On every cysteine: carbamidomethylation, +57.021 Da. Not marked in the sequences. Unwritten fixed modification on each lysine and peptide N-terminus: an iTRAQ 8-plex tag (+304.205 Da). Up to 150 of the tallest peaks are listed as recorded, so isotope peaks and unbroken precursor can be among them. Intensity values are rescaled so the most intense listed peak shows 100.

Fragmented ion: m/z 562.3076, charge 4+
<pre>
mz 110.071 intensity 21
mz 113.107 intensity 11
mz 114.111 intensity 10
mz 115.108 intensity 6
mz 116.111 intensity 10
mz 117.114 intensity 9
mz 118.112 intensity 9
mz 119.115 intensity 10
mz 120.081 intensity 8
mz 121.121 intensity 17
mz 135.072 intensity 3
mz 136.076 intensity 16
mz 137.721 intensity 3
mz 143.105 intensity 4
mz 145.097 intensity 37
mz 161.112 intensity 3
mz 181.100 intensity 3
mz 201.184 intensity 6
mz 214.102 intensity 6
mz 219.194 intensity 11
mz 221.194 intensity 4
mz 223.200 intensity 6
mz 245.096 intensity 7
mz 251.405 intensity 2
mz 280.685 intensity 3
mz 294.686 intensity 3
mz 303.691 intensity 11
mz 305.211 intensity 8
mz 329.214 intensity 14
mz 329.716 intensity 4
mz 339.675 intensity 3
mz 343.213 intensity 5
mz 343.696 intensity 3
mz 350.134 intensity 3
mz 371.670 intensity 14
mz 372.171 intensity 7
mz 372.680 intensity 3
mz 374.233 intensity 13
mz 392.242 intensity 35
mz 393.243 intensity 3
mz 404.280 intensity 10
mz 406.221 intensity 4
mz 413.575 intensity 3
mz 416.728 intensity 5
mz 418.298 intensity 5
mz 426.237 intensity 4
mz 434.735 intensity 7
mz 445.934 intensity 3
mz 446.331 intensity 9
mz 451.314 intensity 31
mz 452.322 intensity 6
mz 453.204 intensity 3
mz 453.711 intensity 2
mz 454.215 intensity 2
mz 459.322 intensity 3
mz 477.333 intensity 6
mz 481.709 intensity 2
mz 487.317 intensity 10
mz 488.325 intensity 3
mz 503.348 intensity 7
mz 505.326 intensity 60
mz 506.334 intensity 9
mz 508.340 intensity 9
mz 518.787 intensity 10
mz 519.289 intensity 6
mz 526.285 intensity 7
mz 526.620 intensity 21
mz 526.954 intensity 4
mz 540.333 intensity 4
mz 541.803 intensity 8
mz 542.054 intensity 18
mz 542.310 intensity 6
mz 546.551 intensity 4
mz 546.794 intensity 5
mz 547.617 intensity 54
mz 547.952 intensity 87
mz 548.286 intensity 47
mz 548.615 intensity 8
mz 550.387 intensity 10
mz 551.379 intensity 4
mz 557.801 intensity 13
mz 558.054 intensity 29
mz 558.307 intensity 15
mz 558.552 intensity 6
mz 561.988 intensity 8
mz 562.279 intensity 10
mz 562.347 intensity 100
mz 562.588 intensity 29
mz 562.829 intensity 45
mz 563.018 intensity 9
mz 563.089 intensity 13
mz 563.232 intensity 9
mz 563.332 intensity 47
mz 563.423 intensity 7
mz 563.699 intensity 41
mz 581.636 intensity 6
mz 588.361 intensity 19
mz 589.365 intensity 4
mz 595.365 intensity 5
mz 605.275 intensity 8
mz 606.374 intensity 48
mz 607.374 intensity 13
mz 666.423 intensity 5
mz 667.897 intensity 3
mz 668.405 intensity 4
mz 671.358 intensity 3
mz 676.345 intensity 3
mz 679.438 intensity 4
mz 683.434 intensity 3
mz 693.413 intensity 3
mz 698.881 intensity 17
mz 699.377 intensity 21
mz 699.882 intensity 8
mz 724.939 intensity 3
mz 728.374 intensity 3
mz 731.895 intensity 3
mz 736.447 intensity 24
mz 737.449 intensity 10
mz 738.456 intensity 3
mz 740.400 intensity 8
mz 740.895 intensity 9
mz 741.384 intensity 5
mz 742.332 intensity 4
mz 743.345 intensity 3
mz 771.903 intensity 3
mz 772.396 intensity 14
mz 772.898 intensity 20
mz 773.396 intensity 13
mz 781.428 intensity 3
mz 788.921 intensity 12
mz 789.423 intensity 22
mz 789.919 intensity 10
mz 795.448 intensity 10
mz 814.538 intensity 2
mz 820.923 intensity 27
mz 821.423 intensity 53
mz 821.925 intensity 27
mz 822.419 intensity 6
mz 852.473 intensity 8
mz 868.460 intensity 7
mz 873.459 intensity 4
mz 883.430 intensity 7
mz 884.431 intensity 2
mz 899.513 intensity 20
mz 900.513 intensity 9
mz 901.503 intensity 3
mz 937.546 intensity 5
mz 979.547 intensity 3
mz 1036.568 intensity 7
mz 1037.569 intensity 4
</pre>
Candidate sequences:
1. SITPM[Oxidation]GGFVHYGEVK (prob. 99%)
Molecular formula: C88[13C]14H160N24[15N]2O28S
Monoisotopic mass: 2245.2026 Da
Share of listed intensity explained: 56%
Bond coverage: 10 of 14
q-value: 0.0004
Source protein: 60S ribosomal protein L3 (PHATR_13361, B5Y405)
Position in protein: 304-318
Species: Phaeodactylum tricornutum
Order not fixed by the main ion series: G6-V9, G12-E13
Assigned peaks:
  451.314 y1
  550.387 y2
  736.447 y4
  899.513 y5
  1036.568 y6
  518.787 y6++
  698.881 y10++
  772.396 y11++
  820.923 y12++
  547.617 y12+++
  392.242 b1
  505.326 b2
  606.374 b3
  740.400 y11-CH4SO++
  788.921 y12-CH4SO++
  487.317 b2-H2O
  588.361 b3-H2O
  477.333 a2
  557.801 p-H2O++++
  558.054 p-NH3++++
  245.096 int(PM[Oxidation])
  350.134 int(YGE)
  605.275 int(PM[Oxidation]GGFV)
  110.071 imm(H)
  136.076 imm(Y)
  305.211 intact tag
  113.107 tag reporter
  114.111 tag reporter
  115.108 tag reporter
  116.111 tag reporter
  117.114 tag reporter
  118.112 tag reporter
  119.115 tag reporter
  121.121 tag reporter
  393.243 b1 M+1
  488.325 b2-H2O M+1
  506.334 b2 M+1
  519.289 y6++ M+1
  547.952 y12+++ M+1
  548.286 y12+++ M+2
  558.307 p-NH3++++ M+1
  589.365 b3-H2O M+1
  607.374 b3 M+1
  699.377 y10++ M+1
  699.882 y10++ M+2
  737.449 y4 M+1
  738.456 y4 M+2
  740.895 y11-CH4SO++ M+1
  772.898 y11++ M+1
  773.396 y11++ M+2
  789.423 y12-CH4SO++ M+1
  789.919 y12-CH4SO++ M+2
  821.423 y12++ M+1
  821.925 y12++ M+2
  900.513 y5 M+1
  1037.569 y6 M+1

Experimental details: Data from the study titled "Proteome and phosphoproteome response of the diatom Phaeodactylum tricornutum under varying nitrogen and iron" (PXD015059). Sample from Phaeodactylum tricornutum. Recorded for this sample: material: cells. Digest: trypsin. For these measurements the instrument was LTQ Orbitrap Velos.